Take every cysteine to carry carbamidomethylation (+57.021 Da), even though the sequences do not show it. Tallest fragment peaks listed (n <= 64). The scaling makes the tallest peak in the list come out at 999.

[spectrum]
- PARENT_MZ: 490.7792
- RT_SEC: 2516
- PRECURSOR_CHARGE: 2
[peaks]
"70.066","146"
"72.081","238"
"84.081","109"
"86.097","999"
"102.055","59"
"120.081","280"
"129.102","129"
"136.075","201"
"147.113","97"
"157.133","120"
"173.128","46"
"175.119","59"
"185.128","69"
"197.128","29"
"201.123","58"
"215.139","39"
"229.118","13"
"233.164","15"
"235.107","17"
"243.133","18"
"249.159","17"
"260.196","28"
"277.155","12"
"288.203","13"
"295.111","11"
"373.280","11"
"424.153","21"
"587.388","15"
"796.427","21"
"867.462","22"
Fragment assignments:
y1 +K	147.113
y2 +L	260.196
y6	796.427
y7 +A	867.462
b2 +LA	185.128
y1-H2O	129.102
a2	157.133
internal EL-CO	215.139
internal EL	243.133
immonium K-NH3	84.081
immonium L/I	86.097
immonium E	102.055
immonium F	120.081
Proposed peptides: {"LAFIM[Oxidation]ELK": "tentative, 55%", "LAEMYLIK": "doubtful, 5%"}
The fragments do not clearly separate these candidates.

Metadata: Peptides were generated by digestion with trypsin. The mass spectrometer used for acquisition was Q Exactive HF.